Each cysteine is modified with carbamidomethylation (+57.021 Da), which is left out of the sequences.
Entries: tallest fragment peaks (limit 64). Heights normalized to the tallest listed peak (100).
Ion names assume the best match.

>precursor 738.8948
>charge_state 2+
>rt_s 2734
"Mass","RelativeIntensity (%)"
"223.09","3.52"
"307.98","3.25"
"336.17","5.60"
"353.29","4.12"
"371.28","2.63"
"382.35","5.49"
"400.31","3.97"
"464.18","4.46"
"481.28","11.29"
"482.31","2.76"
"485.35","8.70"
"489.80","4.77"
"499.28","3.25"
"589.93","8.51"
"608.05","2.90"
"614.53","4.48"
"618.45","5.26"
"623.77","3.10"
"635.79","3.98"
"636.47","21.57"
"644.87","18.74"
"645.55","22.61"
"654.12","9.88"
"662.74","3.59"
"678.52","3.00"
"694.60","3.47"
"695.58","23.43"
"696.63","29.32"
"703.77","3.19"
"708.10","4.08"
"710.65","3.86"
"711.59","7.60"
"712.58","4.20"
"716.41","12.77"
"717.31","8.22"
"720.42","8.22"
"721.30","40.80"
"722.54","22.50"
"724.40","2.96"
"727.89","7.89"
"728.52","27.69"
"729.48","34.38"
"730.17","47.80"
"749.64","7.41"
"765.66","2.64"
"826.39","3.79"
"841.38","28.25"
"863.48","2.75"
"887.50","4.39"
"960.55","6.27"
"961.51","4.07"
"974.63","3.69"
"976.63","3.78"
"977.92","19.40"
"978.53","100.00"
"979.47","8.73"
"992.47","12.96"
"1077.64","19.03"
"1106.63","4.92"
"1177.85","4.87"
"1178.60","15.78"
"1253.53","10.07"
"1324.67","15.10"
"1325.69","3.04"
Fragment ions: 371.28 = y3 +FAK(+6.02) | 485.35 = y4 +N | 614.53 = y5 +E | 728.52 = y6 +N | 841.38 = y7 +I | 978.53 = y8 +H | 489.80 = y8²⁺ | 1077.64 = y9 +V | 1178.60 = y10 +T | 589.93 = y10²⁺ | 400.31 = b4 | 499.28 = b5 +V | 636.47 = b6 +H | 749.64 = b7 +I | 863.48 = b8 +N | 992.47 = b9 +E | 1106.63 = b10 +N | 1253.53 = b11 +F | 1324.67 = b12 +A | 353.29 = y3-H2O | 960.55 = y8-H2O | 644.87 = y11-H2O²⁺ | 382.35 = b4-H2O | 481.28 = b5-H2O | 974.63 = b9-H2O | 654.12 = y11²⁺ or b12-H2O²⁺ | 730.17 = precursor-H2O²⁺ | 979.47 = y8 isotope | 1325.69 = b12 isotope
Assignment: GLQTVHINENFAK(+6.02)
Estimated probability: 99%
Precursor mass error: -5.3 ppm | Intensity explained: 57% | Cleavages seen: 10 of 12 | Source protein: SNW domain-containing protein 1 (Snw1, Q9CSN1) | Protein's organism: Mus musculus | Order not shown by the fragments: G1-Q3

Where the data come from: The origin of the sample is Mus musculus. Sample conditions: strain: TtT/GF; material: cultured cells; silac mix: vehicle (light) and TGFβ (heavy); fraction: fraction 16. Protease for the digest: trypsin. Instrument used: LTQ Orbitrap. Fragments were measured at unit resolution, so match them within 0.5 m/z.